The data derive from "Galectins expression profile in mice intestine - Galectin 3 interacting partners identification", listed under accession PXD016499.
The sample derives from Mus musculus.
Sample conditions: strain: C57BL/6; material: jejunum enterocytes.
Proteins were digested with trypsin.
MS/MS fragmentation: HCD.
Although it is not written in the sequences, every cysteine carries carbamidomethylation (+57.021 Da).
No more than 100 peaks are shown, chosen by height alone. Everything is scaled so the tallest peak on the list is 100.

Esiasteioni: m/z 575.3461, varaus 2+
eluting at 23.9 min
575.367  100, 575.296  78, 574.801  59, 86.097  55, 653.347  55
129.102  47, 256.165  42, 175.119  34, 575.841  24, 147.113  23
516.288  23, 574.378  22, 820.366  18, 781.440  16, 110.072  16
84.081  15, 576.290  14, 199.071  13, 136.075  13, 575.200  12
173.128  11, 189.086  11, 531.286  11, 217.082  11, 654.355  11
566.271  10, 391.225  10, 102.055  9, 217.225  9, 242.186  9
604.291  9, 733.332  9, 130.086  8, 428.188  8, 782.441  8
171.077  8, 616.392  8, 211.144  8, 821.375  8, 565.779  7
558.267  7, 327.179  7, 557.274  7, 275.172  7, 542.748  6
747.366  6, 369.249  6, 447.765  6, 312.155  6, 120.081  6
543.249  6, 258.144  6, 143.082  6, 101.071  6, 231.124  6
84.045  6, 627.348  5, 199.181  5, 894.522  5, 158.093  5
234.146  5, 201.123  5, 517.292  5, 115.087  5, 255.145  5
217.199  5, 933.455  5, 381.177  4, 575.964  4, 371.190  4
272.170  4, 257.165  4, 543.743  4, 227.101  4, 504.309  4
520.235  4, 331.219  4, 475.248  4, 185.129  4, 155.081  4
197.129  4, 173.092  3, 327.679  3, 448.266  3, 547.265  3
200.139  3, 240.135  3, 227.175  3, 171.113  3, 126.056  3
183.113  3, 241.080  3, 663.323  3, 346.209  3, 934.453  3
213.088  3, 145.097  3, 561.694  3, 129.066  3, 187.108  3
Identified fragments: 175.119 y_1 +R, 516.288 y_5, 653.347 y_6 +H, 327.179 y_6++, 781.440 y_7 +K, 391.225 y_7++, 894.522 y_8 +L, 447.765 y_8++, 504.309 y_9++ +L, 143.082 b_2 +AA, 256.165 b_3 +L, 369.249 b_4 +L, 158.093 y_1-NH3, 616.392 b_6-H2O, 115.087 a_2, 84.081 imm K-NH3, 86.097 imm L/I, 110.072 imm H, 327.679 y_6++ isotope, 448.266 y_8++ isotope, 517.292 y_5 isotope, 654.355 y_6 isotope, 782.441 y_7 isotope
ID: AALLKHGLGNR
Confidence in the match: very high
Mods: none | Chemical formula: C50H88N18O13 | Monoisotopic mass: 1148.6778 Da | Error: -0.2 ppm | Share of listed intensity explained: 31% | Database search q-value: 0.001 | Protein match: Delta-aminolevulinic acid dehydratase (Alad, P10518) | Taxon: Mus musculus | Observed mass: 1148.678 Da
Probable second peptide in the scan: ESLSEEEAQK, charge 2, m/z 575.27; its peaks: 147.113 y_1, 217.082 b_2, 275.172 y_2, 346.209 y_3, 475.248 y_4, 604.291 y_5, 733.332 y_6, 820.366 y_7, 933.455 y_8